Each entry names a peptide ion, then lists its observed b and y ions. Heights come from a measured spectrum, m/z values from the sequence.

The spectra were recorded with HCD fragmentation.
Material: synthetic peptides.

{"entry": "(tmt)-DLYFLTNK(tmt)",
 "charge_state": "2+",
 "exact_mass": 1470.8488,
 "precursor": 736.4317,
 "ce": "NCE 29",
 "m_z": [345.197,376.276,458.281,490.319,591.366,621.345,704.450,768.413,851.519,881.497,982.545,1014.582,1096.588,1127.666],
 "intensity": [0.790,0.380,0.840,0.440,0.880,1.000,0.810,0.810,0.980,0.660,0.300,0.640,0.170,0.520],
 "ann": ["b1+","y1+","b2+","y2+","y3+","b3+","y4+","b4+","y5+","b5+","b6+","y6+","b7+","y7+"]}

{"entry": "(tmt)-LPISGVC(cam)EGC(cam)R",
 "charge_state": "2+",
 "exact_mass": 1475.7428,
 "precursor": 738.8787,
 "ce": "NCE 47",
 "m_z": [175.119,335.150,343.254,392.171,440.307,521.214,553.391,640.423,681.244,697.445,780.313,796.513,837.334,924.366,1037.450,1134.503],
 "intensity": [0.660,0.090,1.000,0.550,0.100,0.080,0.070,0.060,0.060,0.160,0.020,0.030,0.070,0.100,0.030,0.120],
 "ann": ["y1+","y2+","b1+","y3+","b2+","y4+","b3+","b4+","y5+","b5+","y6+","b6+","y7+","y8+","y9+","y10+"]}

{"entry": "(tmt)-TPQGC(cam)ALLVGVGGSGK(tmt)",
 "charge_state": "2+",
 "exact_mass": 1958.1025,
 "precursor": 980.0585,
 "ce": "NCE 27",
 "m_z": [331.218,376.276,433.297,520.329,556.329,577.351,613.351,634.372,733.441,773.381,790.462,814.953,844.418,889.530,957.503,1002.615,1070.587,1115.699,1169.655,1186.736,1226.677,1325.745,1346.766,1382.766,1403.788,1439.788,1526.820,1628.899],
 "intensity": [1.000,0.100,0.130,0.070,0.120,0.110,0.050,0.510,0.100,0.070,0.790,0.720,0.120,0.310,0.230,0.200,0.200,0.060,0.240,0.050,0.040,0.090,0.020,0.020,0.040,0.010,0.010,0.150],
 "ann": ["b1+","y1+","y2+","y3+","b3+","y4+","b4+","y5+","y6+","b5+","y7+","y15++","b6+","y8+","b7+","y9+","b8+","y10+","b9+","y11+","b10+","b11+","y12+","b12+","y13+","b13+","b14+","y15+"]}

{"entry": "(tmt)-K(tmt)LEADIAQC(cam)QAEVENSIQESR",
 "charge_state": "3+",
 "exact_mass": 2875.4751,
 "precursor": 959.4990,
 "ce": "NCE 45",
 "m_z": [175.119,262.151,294.218,350.760,391.194,415.281,450.800,508.313,519.252,564.855,587.428,600.374,632.336,664.403,700.512,719.368,829.555,833.411,900.592,962.454,1015.619,1061.522,1128.703,1190.565,1199.740,1261.602],
 "intensity": [0.170,0.200,0.060,0.040,0.030,0.180,0.050,1.000,0.050,0.100,0.170,0.080,0.030,0.030,0.050,0.050,0.080,0.070,0.040,0.050,0.340,0.050,0.050,0.030,0.030,0.030],
 "ann": ["y1+","y2+","b1++","b2++","y3+","b3++","b4++","b5++","y4+","b6++","b1+","b7++","y5+","b8++","b2+","y6+","b3+","y7+","b4+","y8+","b5+","y9+","b6+","y10+","b7+","y11+"]}

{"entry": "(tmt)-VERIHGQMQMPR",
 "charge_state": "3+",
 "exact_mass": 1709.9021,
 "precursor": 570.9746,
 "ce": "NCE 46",
 "m_z": [175.119,272.172,307.695,329.239,403.212,432.766,458.281,461.277,492.729,525.306,531.271,590.827,654.856,662.311,790.370,847.391,984.450,1097.534],
 "intensity": [0.690,0.520,0.180,0.230,0.160,0.190,0.270,0.400,0.120,0.980,0.130,0.270,0.240,0.210,0.210,1.000,0.680,0.160],
 "ann": ["y1+","y2+","b3++","b1+","y3+","b5++","b2+","b6++","y8++","b7++","y4+","b8++","b9++","y5+","y6+","y7+","y8+","y9+"]}

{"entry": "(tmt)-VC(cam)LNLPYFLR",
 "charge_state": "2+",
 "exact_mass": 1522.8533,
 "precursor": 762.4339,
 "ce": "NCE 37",
 "m_z": [175.119,288.203,329.239,435.271,489.269,598.335,602.353,695.388,716.396,808.472,829.480,922.515,926.533,1035.599,1089.596,1195.629,1236.665,1349.749],
 "intensity": [0.630,0.090,0.500,0.070,0.400,0.030,0.200,0.380,1.000,0.150,1.000,0.230,0.050,0.220,0.330,0.700,0.140,0.160],
 "ann": ["y1+","y2+","b1+","y3+","b2+","y4+","b3+","y5+","b4+","y6+","b5+","y7+","b6+","y8+","b7+","y9+","b8+","b9+"]}

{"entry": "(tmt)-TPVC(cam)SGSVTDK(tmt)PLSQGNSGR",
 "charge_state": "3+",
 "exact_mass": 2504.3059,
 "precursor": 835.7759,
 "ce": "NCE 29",
 "m_z": [175.119,331.218,490.237,527.339,636.865,687.370,694.378,705.327,744.902,774.402,795.932,818.411,831.423,866.463,901.000,909.979,915.464,918.455,944.516,989.994,1008.545,1017.524,1039.529,1088.055,1166.104,1233.598,1272.722,1488.797],
 "intensity": [0.057,0.514,0.057,0.057,1.000,0.057,0.029,0.086,0.086,0.029,0.229,0.029,0.029,0.029,0.057,0.057,0.314,0.057,0.029,0.114,0.029,0.029,0.029,0.686,0.086,0.371,0.114,0.029],
 "ann": ["y1+","b1+","y5+","b3+","y10++","b4+","y11++","y7+","y12++","b5+","b11++","y8+","b6+","y15++","b13++","y16++","y9+","b7+","b14++","y17++","b15++","b8+","y18++","y19++","b19++","b10+","y10+","y12+"]}

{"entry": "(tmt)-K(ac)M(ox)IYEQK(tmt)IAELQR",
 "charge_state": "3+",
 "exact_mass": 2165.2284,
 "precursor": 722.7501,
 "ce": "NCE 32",
 "m_z": [175.119,274.159,303.178,330.701,400.276,416.262,543.845,545.304,547.311,607.875,616.341,660.395,672.396,719.412,729.425,753.927,775.954,810.470,811.473,875.994,883.987,932.536,952.501,996.566],
 "intensity": [1.000,0.050,0.110,0.050,0.630,0.710,0.080,0.070,0.130,0.560,0.240,0.170,0.130,0.280,0.200,0.180,0.140,0.170,0.150,0.190,0.040,0.080,0.070,0.120],
 "ann": ["y1+","b2++","y2+","b3++","b1+","y3+","y7++","y4+","b2+","y8++","y5+","b3+","y9++","b7++","y6+","y10++","b8++","y11++","b9++","b10++","y12++","b11++","b5+","b12++"]}

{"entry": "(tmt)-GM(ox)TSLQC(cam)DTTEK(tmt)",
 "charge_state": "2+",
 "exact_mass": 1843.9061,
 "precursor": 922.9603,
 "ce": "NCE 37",
 "m_z": [287.192,376.276,434.227,505.318,535.275,606.366,622.307,707.414,735.391,822.441,863.449,982.471,1023.480,1110.530,1138.507,1223.614,1239.555,1310.646,1411.694,1469.645],
 "intensity": [0.230,0.860,0.110,0.340,0.060,0.280,0.120,1.000,0.080,0.240,0.080,0.430,0.030,0.310,0.100,0.180,0.010,0.530,0.140,0.050],
 "ann": ["b1+","y1+","b2+","y2+","b3+","y3+","b4+","y4+","b5+","y5+","b6+","y6+","b7+","y7+","b8+","y8+","b9+","y9+","y10+","b11+"]}

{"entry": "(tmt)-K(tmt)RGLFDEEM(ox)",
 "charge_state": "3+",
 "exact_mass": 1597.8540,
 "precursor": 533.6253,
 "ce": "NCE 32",
 "m_z": [166.053,295.096,372.268,457.321,530.855,588.369,652.890,717.411],
 "intensity": [0.340,0.010,0.031,0.031,0.072,0.979,0.670,1.000],
 "ann": ["y1+","y2+","b2++","b4++","b5++","b6++","b7++","b8++"]}

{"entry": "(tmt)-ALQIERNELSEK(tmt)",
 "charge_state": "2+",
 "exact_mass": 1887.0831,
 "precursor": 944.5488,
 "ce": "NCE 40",
 "m_z": [301.207,376.276,414.291,505.318,542.350,552.814,592.350,655.434,705.434,756.915,784.477,834.477,940.578,948.520,1054.621,1183.663,1233.664,1512.822,1587.890],
 "intensity": [0.770,0.730,0.520,0.200,1.000,0.130,0.390,0.380,0.230,0.070,0.410,0.180,0.180,0.210,0.080,0.220,0.080,0.190,0.060],
 "ann": ["b1+","y1+","b2+","y2+","b3+","y7++","y3+","b4+","y4+","b11++","b5+","y5+","b6+","y6+","b7+","b8+","y8+","b11+","y11+"]}